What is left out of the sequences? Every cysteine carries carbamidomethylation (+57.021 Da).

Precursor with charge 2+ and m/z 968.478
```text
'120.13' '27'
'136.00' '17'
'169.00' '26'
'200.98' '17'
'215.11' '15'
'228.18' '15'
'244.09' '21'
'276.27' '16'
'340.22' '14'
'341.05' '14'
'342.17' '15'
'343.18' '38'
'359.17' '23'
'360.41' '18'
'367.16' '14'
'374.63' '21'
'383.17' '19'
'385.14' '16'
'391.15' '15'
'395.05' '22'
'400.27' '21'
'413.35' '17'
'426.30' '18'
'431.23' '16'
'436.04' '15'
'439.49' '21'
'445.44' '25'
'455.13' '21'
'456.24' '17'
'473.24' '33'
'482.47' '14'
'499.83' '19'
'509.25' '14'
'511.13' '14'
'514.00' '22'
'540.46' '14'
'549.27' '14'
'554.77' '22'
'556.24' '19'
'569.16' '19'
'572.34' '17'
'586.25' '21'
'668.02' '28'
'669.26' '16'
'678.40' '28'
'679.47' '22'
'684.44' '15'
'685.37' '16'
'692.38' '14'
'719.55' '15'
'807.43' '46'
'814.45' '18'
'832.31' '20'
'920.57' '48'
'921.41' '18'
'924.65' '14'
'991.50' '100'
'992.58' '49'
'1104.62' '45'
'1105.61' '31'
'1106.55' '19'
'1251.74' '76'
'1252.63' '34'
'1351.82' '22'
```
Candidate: INDQDVFIALEELCTR
Chance of being right: 99%
Competing matches: n/a
Mods: only the fixed ones
Monoisotopic mass: 1934.9408 Da
Intensity explained: 44%
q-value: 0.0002
Protein match: Metalloprotease TldD homolog (tldD, P57478)
Position in protein: 16-31
Order not shown by the fragments: I1-N2, Q4-D5, L13-C14, T15-R16
Ion assignments:
276.27: y2
549.27: y4
678.40: y5
807.43: y6
920.57: y7
991.50: y8
1104.62: y9
1251.74: y10
228.18: b2
343.18: b3
586.25: b5
685.37: b6
832.31: b7
814.45: b7-18
120.13: imm(F)
921.41: y7 M+1
992.58: y8 M+1
1105.61: y9 M+1
1252.63: y10 M+1

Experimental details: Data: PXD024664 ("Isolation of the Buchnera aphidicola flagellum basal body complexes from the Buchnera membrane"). Sampled organism(s): Buchnera aphidicola str. APS (Acyrthosiphon pisum). The sample: strain: APS (symbiont of Acyrthosiphon pisum); material: Buchnera cells isolated from pea aphids; host: Acyrthosiphon pisum line LSR1, 4th instar. The proteins had been digested by trypsin. Data acquired on Orbitrap Fusion. Fragment m/z values are accurate only to about 0.5.